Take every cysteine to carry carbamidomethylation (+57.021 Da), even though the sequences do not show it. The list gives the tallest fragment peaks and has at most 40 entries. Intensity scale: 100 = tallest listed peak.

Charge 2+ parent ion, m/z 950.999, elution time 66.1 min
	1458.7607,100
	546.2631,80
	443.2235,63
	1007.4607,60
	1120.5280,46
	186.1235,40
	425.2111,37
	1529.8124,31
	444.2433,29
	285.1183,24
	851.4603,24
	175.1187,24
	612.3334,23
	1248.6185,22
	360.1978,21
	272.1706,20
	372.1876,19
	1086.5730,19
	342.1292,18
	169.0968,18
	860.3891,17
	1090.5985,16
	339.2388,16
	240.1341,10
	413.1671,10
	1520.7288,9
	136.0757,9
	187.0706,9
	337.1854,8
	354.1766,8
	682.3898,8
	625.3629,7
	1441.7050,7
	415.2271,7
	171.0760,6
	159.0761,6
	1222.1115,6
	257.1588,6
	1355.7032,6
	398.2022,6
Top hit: DAGKAPLKIFAQDGEGQR (confident)
Formula: C82H133N25O27
Theoretical neutral mass: 1899.9803 Da
Explained intensity: 73%
From protein: Filamin-B (FLNB, O75369)
Residues: 674-691
Taxon: Homo sapiens
Precursor neutral mass: 1899.983 Da
Stretches of unproven order: D1-A2, G3-K4, P6-L7, A11-D13, G14-E15, G16-Q17
Explained peaks: {"y13": 1458.7607, "y5": 546.2631, "b5": 443.2235, "y9": 1007.4607, "y10": 1120.5280, "GK internal": 186.1235, "b5-H2O": 425.2111, "y14": 1529.8124, "y1": 175.1187, "b12-NH3^2": 612.3334, "y11": 1248.6185, "y3": 360.1978, "b4": 372.1876, "AP internal": 169.0968, "y8": 860.3891, "PLK internal": 339.2388, "b2": 187.0706, "b4-H2O": 354.1766, "a5": 415.2271, "a2": 159.0761, "AGK internal": 257.1588}

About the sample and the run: Sample source (organism): Homo sapiens. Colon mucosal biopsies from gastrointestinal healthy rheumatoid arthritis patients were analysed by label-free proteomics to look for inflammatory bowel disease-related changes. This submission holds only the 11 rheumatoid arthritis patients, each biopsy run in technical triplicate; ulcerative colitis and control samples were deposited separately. Conditions of this sample: material: colon mucosa biopsy; clinical group: rheumatoid arthritis, gastrointestinal healthy; method: label-free LC-MS/MS, Q Exactive Plus, positive DDA. Enzymatic digestion was performed using trypsin. Precursors were fragmented using HCD.